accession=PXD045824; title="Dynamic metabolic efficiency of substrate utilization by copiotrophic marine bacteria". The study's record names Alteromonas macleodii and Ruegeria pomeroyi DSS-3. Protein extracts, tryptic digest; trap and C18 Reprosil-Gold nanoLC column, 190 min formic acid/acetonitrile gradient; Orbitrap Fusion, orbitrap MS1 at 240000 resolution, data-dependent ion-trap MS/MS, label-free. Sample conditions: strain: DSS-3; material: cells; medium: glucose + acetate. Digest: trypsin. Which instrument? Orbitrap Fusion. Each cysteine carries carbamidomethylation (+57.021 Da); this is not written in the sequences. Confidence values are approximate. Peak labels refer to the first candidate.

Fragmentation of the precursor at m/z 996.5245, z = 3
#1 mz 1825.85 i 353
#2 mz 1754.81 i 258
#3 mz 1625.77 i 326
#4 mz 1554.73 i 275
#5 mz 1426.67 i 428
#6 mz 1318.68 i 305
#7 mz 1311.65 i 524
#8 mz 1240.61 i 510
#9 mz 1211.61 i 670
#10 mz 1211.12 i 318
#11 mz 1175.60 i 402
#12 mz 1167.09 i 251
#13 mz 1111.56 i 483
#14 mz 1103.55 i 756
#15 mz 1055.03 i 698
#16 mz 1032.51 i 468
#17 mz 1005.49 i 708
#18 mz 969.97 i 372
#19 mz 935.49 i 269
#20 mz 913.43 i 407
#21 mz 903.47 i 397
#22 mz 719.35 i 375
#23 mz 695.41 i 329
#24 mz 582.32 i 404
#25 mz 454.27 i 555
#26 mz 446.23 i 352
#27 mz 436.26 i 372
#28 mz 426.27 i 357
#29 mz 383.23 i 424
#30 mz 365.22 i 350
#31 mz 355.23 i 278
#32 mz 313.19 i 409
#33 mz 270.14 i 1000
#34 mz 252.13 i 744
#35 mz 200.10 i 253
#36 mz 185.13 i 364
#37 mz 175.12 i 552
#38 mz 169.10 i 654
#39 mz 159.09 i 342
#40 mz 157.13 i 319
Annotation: 270.14 int PAT; 1103.55 y10; 252.13 int PAT-H2O; 1005.49 y19 2+; 1055.03 y20 2+; 1211.61 y23 2+ M+1; 169.10 int AP; 454.27 b5; 175.12 y1; 1311.65 y12; 1240.61 y11; 1111.56 y21 2+; 1032.51 y9; 1426.67 y13; 383.23 int PATL; 313.19 int LAQ; 913.43 y17 2+; 582.32 int PATLAQ; 1175.60 y22 2+; 903.47 y8; 719.35 y6; 969.97 y18 2+; 436.26 b5-H2O; 185.13 b2; 426.27 a5; 1825.85 y17; 446.23 y4; 1625.77 y15; 157.13 a2; 1211.12 y23 2+; 355.23 int VALA; 1554.73 y14; 1754.81 y16; 200.10 int AQ; 1167.09 y22-NH3 2+
Plausible peptides:
1. IAPATLAQLVALAEAQDAHAEALCLGVDR (confidence 98%)
Modified residues: only the fixed ones
Calculated monoisotopic mass: 2986.5546 Da
Precursor mass error: -1.0 ppm
Bonds covered: 21 of 28
Observed mass: 2986.552 Da